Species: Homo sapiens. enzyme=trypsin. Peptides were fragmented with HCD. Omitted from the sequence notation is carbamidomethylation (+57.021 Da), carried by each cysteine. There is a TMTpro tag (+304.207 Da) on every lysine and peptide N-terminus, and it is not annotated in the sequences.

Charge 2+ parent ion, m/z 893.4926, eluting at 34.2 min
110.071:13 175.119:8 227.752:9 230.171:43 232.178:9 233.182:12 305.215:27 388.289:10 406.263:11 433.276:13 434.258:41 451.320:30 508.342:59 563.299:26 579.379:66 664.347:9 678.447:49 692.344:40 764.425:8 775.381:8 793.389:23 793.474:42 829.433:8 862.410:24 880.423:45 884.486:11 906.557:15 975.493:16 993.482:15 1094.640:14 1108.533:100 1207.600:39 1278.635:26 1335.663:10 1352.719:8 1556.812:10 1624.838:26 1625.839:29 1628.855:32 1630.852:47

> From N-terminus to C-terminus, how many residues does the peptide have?
The peptide has 11 residues.

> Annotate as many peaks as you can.
1108.53: b7, 579.38: y3, 508.34: y2, 678.45: y4, 880.42: b5, 793.47: y5, 434.26: b1, 692.34: b3, 1207.60: b8, 451.32: y1, 305.22: whole tag, 1278.64: b9, 563.30: b2, 862.41: b5-H2O, 793.39: b4, 975.49: b6-H2O, 906.56: y6, 1094.64: y8, 406.26: a1, 884.49: p-H2O^2, 1335.66: b10, 664.35: a3, 1352.72: y10, 775.38: b4-H2O

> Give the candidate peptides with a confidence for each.
EEETSIDVAGK
Match confidence: 0.99

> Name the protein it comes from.
Monocarboxylate transporter 1 (SLC16A1, P53985), residues 463 to 473.

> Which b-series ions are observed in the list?
b1, b2, b3, b4, b5, b7, b8, b9 and b10.